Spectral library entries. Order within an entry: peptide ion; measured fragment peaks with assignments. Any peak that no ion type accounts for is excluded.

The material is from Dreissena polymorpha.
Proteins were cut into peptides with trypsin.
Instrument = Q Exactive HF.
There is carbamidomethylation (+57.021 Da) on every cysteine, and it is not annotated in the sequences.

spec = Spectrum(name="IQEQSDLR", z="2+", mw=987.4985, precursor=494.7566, mz=np.array([875.423, 858.390, 747.367, 601.289, 490.270, 429.210, 288.202, 258.107, 242.150, 240.098, 225.123, 175.119, 102.056, 101.071, 86.097, 84.045]), RelativeIntensity=np.array([4, 4, 30, 3, 4, 3, 43, 5, 13, 15, 4, 13, 9, 5, 100, 13]), assignment=["y7", "y7-NH3", "y6", "y5-NH3", "y4", "y7-H2O++", "y2", "internal QE", "b2", "internal QE-H2O", "b2-NH3", "y1", "immonium E", "immonium Q", "immonium L/I", "immonium E-H2O"])
Match confidence: confident

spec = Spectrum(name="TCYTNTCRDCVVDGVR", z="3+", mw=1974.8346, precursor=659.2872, mz=np.array([937.904, 919.427, 857.886, 849.377, 804.405, 776.352, 725.829, 668.808, 618.280, 545.304, 446.235, 331.208, 262.086, 234.090, 175.119, 158.092, 136.076]), RelativeIntensity=np.array([5, 5, 54, 9, 17, 35, 14, 11, 10, 9, 11, 100, 36, 12, 32, 5, 37]), assignment=["y15++", "y8", "y14++", "y14-NH3++", "y7", "y13++", "y12++", "y11++", "y10++", "y5", "y4", "y3", "b2", "a2", "y1", "y1-NH3", "immonium Y"])
Match confidence: confident

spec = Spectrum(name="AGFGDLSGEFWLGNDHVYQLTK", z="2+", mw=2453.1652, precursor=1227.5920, mz=np.array([1893.939, 1806.872, 1802.798, 1749.839, 1703.751, 1620.823, 1473.751, 1456.725, 1287.669, 1280.580, 1270.634, 1174.586, 1167.518, 1156.561, 1117.567, 1003.518, 981.416, 963.438, 888.495, 834.365, 816.356, 751.434, 687.312, 652.368, 648.307, 630.281, 561.263, 543.260, 533.269, 489.306, 472.278, 448.184, 430.171, 377.146, 361.244, 320.124, 292.129, 248.162, 230.151]), RelativeIntensity=np.array([37, 30, 13, 7, 13, 48, 54, 7, 75, 7, 8, 100, 8, 20, 14, 17, 12, 13, 45, 19, 22, 17, 8, 64, 7, 6, 7, 14, 21, 23, 7, 34, 29, 23, 22, 23, 8, 24, 7]), assignment=["y16", "y15", "b17", "y14", "b16", "y13", "y12", "y12-NH3", "y11", "b12", "y11-NH3", "y10", "b11", "y10-H2O", "y9", "y8", "b10", "b10-H2O", "y7", "b9", "b9-H2O", "y6", "b8-H2O", "y5", "b7", "b7-H2O", "b6", "b6-H2O", "a6", "y4", "y4-NH3", "b5", "b5-H2O", "internal GFGD", "y3", "internal FGD", "internal YQ", "y2", "y2-H2O"])
Match confidence: confident

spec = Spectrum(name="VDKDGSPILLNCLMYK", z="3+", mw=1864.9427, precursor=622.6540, mz=np.array([1054.540, 941.461, 925.494, 828.374, 812.410, 794.405, 784.422, 714.329, 699.324, 602.278, 584.267, 554.298, 519.205, 501.252, 458.225, 441.216, 388.164, 350.169, 341.164, 310.177, 292.166, 275.080, 274.122, 246.126, 244.129, 228.134, 227.176, 215.102, 211.145, 199.181, 187.108, 185.092, 183.149, 157.096, 147.113, 136.076, 133.043, 130.087, 129.102]), RelativeIntensity=np.array([30, 57, 14, 57, 35, 17, 8, 22, 12, 34, 20, 17, 16, 8, 14, 31, 67, 26, 13, 44, 8, 37, 22, 35, 13, 8, 14, 14, 19, 27, 22, 18, 20, 10, 39, 49, 13, 58, 100]), assignment=["y8", "y7", "b9", "y6", "b8", "b8-H2O", "a8", "y5", "b7", "b6", "b6-H2O", "y4", "internal NCLM", "internal LLNC", "b4", "y3", "internal LNC", "b7++", "b7-H2O++", "y2", "y2-H2O", "internal NC", "internal CL", "internal CL-CO", "internal DK", "internal LN", "internal IL", "b2", "internal PI", "internal IL-CO", "a2", "internal SP", "internal PI-CO", "internal SP-CO", "y1", "immonium Y", "immonium C(cam)", "y1-NH3", "y1-H2O"])
Match confidence: confident

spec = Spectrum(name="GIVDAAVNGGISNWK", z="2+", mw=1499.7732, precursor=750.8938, mz=np.array([1231.602, 1116.568, 1045.540, 974.510, 875.436, 858.403, 761.395, 534.268, 447.232, 430.207, 385.209, 357.175, 333.191, 286.139, 258.108, 242.148, 229.094, 228.133, 171.112, 159.091, 147.112, 143.118, 130.086, 129.102]), RelativeIntensity=np.array([27, 11, 35, 55, 72, 18, 41, 63, 23, 9, 11, 30, 25, 29, 27, 19, 17, 10, 85, 34, 38, 100, 26, 84]), assignment=["y12", "y11", "y10", "y9", "y8", "y8-NH3", "y7", "y4", "y3", "y3-NH3", "b4", "internal VDAA", "y2", "internal VDA", "internal DAA", "internal AAV", "internal NGG", "internal GGI", "b2", "immonium W", "y1", "a2", "y1-NH3", "y1-H2O"])
Match confidence: confident